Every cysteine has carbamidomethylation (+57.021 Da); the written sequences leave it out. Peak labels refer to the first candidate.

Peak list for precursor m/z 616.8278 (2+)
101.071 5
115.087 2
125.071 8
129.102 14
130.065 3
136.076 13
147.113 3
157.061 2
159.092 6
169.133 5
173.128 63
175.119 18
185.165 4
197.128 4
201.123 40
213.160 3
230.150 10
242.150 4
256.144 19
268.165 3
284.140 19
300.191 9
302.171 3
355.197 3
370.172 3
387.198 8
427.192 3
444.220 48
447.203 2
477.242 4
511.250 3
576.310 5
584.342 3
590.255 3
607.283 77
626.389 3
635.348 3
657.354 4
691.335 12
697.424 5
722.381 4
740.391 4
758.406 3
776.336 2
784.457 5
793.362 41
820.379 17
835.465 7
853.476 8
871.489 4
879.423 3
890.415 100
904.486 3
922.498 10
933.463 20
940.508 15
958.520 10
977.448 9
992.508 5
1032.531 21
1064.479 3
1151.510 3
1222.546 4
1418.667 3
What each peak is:
175.119,y1 +R
477.242,y4 +TSN
576.310,y5 +V
691.335,y6 +D
820.379,y7 +E
933.463,y8 +L
1032.531,y9 +V
201.123,b2 +TV
300.191,b3 +V
173.128,a2
Matches: {"TVVLEDVTSNR": 0.99}
Mods: none | Monoisotopic mass: 1231.6408 Da | Share of listed intensity explained: 28% | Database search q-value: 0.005 | Precursor neutral mass: 1231.641 Da

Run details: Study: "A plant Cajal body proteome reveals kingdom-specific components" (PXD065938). The sample analysed here came from Nicotiana benthamiana. Conditions of this sample: material: leaf nuclear fractions and isolated Cajal bodies; extract: fluorescence-activated sorted nuclei and particles, crosslink reversed; method: label-free, Orbitrap Exploris 480, top20 HCD; pooled peak list. The digesting enzyme was trypsin. Processing: isotope clusters collapsed and converted to charge 1; other peaks left as measured.